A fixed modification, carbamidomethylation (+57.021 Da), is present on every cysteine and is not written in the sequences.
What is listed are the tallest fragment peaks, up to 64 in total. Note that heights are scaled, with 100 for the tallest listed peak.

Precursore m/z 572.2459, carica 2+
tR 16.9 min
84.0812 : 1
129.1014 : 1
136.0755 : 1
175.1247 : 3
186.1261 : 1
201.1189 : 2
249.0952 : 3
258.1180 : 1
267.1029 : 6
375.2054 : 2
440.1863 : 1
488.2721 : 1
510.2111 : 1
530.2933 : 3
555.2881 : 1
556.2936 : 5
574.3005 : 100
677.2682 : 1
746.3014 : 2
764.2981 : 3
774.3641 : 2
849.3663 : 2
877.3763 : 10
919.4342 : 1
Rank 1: DREEM(ox)SIM(ox)T
Chance of being right: 0.90
Other candidates: none close
PTMs: oxidation on M5 and oxidation on M8; Calculated mass: 1142.4584 Da; Share of listed intensity explained: 15%; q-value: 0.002; From protein: Intraflagellar transport protein 22 homolog (IFT22, Q9H7X7); Position in protein: 177-185; Protein's organism: Homo sapiens; Stretches of unproven order: D1-M5, M8-T9
Assignments:
84.0812 : 1 [none]
129.1014 : 1 [none]
136.0755 : 1 [none]
175.1247 : 3 [none]
186.1261 : 1 [none]
201.1189 : 2 [none]
249.0952 : 3 [y2-H2O]
258.1180 : 1 [none]
267.1029 : 6 [y2]
375.2054 : 2 [none]
440.1863 : 1 [none]
488.2721 : 1 [none]
510.2111 : 1 [none]
530.2933 : 3 [none]
555.2881 : 1 [none]
556.2936 : 5 [none]
574.3005 : 100 [none]
677.2682 : 1 [b5]
746.3014 : 2 [none]
764.2981 : 3 [b6]
774.3641 : 2 [none]
849.3663 : 2 [none]
877.3763 : 10 [b7]
919.4342 : 1 [none]

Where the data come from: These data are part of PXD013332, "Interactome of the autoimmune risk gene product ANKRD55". Organism of origin: Homo sapiens. Experimental condition: strain: HEK293; material: cells; genotype: overexpression of FLAG-ANKRD55 isoform 001; extract: total protein extract, FLAG immunoprecipitate; method: nanoLC-MS/MS, LTQ Orbitrap XL, DDA CID. Proteins were proteolysed with trypsin. Note that fragmentation was by CID.